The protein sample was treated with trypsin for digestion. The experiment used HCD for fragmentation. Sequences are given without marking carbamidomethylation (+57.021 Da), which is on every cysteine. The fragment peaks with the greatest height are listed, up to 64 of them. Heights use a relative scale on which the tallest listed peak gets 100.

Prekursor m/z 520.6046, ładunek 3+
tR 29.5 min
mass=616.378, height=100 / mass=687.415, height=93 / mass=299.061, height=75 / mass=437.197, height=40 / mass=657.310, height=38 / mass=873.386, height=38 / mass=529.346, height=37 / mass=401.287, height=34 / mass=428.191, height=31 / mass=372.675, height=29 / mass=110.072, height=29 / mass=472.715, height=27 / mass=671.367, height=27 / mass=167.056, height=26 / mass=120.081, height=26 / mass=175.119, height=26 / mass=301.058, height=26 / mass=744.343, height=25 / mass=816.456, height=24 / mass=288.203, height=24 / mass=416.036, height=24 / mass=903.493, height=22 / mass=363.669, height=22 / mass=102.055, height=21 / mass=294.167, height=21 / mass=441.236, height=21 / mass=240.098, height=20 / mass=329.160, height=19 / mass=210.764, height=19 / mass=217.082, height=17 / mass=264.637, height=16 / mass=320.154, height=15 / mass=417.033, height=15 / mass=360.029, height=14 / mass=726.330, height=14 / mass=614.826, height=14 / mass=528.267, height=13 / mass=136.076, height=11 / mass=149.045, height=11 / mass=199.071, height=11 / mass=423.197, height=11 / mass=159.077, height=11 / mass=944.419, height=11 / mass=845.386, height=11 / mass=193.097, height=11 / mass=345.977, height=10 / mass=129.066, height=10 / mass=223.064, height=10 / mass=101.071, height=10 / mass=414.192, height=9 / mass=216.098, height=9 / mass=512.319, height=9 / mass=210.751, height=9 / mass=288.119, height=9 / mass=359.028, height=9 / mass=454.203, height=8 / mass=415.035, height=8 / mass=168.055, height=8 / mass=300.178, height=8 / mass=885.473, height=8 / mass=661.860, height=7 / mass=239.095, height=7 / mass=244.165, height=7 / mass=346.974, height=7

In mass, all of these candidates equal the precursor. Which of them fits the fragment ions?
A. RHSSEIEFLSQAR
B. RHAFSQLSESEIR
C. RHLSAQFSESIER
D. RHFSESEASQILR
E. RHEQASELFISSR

Final answer: D, RHFSESEASQILR. Ion matches (b and y): 2 for A, 3 for B, 2 for C, 20 for D and 2 for E.

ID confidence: 99%
Assigned peaks: 101.07 imm. Q; 102.06 imm. E; 110.07 imm. H; 120.08 imm. F; 159.08 internal AS; 175.12 y1; 199.07 internal SE-H2O; 216.10 internal SQ; 217.08 internal SE; 264.64 b4++; 288.12 internal SEA; 288.20 y2; 294.17 b2; 300.18 y5-NH3++; 320.15 b5-H2O++; 329.16 b5++; 363.67 b6-H2O++; 372.68 b6++; 401.29 y3; 428.19 b7-H2O++; 437.20 b7++; 441.24 b3; 472.72 b8++; 512.32 y4-NH3; 528.27 b4; 529.35 y4; 616.38 y5; 657.31 b5; 687.42 y6; 726.33 b6-H2O; 744.34 b6; 816.46 y7; 845.39 a7; 873.39 b7; 885.47 y8-H2O; 903.49 y8; 944.42 b8